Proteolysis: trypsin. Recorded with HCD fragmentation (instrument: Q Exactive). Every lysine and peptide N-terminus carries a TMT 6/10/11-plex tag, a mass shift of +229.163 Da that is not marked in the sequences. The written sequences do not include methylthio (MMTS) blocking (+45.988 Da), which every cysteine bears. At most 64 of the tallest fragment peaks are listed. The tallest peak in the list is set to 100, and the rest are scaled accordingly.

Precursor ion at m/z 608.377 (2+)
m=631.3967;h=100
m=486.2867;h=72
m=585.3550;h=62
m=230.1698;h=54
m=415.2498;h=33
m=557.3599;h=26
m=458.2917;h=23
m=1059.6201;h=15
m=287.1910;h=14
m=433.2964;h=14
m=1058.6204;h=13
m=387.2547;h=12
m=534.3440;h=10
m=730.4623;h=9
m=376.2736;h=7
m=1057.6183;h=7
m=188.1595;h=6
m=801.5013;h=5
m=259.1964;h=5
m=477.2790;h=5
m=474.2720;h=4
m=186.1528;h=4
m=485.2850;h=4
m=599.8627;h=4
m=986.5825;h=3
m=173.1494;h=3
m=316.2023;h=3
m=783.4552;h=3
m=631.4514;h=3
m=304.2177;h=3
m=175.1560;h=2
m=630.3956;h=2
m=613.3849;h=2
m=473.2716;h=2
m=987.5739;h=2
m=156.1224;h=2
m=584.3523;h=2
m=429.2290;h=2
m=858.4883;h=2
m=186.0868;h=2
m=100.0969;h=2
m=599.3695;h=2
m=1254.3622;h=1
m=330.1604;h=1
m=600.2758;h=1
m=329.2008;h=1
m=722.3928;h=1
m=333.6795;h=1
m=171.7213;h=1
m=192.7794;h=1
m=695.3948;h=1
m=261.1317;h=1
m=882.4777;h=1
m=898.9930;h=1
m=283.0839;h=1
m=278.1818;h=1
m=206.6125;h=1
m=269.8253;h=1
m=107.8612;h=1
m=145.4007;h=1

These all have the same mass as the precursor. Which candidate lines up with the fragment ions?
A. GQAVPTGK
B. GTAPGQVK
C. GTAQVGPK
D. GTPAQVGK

A, peptide GQAVPTGK. Count of matched b and y ions: 12 for A, 2 for B, 2 for C and 5 for D.

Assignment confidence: 99%
Annotation: [(376.2736, "y1"), (433.2964, "y2"), (534.3440, "y3"), (631.3967, "y4"), (316.2023, "y4^2"), (730.4623, "y5"), (801.5013, "y6"), (287.1910, "b1"), (415.2498, "b2"), (486.2867, "b3"), (585.3550, "b4"), (783.4552, "b6"), (613.3849, "y4-H2O"), (259.1964, "a1"), (387.2547, "a2"), (458.2917, "a3"), (557.3599, "a4"), (599.3695, "precursor-H2O^2"), (599.8627, "precursor-NH3^2"), (230.1698, "cleaved tag")]